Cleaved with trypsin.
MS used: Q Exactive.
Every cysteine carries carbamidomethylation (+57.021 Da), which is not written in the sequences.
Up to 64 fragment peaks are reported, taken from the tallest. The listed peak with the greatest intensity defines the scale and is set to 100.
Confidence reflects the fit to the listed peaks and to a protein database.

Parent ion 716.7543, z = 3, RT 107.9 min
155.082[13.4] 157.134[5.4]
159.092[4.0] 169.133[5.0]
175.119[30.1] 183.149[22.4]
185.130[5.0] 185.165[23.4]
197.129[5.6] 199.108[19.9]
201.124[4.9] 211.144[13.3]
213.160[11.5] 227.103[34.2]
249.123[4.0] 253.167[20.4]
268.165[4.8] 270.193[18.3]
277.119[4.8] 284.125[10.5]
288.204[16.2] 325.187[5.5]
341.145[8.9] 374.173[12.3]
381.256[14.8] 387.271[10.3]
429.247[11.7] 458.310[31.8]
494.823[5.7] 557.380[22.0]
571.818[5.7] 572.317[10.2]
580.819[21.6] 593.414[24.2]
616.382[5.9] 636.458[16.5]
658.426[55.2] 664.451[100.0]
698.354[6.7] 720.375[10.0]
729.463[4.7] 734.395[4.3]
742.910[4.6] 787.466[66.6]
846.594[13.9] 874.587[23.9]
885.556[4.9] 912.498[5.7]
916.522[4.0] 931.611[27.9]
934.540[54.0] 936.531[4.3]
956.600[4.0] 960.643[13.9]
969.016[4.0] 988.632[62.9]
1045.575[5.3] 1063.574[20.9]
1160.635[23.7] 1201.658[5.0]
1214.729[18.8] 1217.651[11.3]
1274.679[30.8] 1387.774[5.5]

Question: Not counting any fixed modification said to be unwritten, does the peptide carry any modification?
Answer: No modifications to list.

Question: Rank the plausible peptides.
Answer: IRPLLAPLGGPEFETVAVIR
Assignment confidence: 0.99

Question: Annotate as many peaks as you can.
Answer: 664.45 b6; 787.47 y7; 988.63 b10; 658.43 y6; 934.54 y8; 227.10 internal PE; 458.31 y4; 1274.68 y12; 175.12 y1; 931.61 b9; 593.41 b5; 874.59 b8; 1160.64 y10; 185.17 internal VI-CO; 183.15 internal PL-CO; 557.38 y5; 580.82 y10++; 1063.57 y9; 253.17 b2-NH3; 199.11 internal PE-CO; 1214.73 b12; 270.19 b2; 636.46 a6; 288.20 y2; 381.26 b7++; 846.59 a8; 960.64 a10; 155.08 internal GP; 211.14 internal PL; 374.17 internal PEF; 213.16 internal VI; 1217.65 y11; 284.13 internal GPE; 387.27 y3; 341.15 internal GGPE; 571.82 y10-H2O++; 494.82 b10++; 1387.77 y13; 325.19 internal PLGG; 157.13 internal LA-CO; 1045.58 y9-H2O; 185.13 internal LA; 201.12 internal TV; 268.17 internal PLG; 277.12 internal EF; 742.91 y14++; 734.40 y14-NH3++; 916.52 y8-H2O; 249.12 internal EF-CO

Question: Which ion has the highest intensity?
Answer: m/z 664.451 represents b6, namely the first 6 residues (IRPLLA), charge 1+.

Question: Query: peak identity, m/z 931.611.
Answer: The annotation at m/z 931.611 is b9, which stands for the first 9 residues (IRPLLAPLG), charge 1+.

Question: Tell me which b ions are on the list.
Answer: b2, b5, b6, b7, b8, b9, b10 and b12.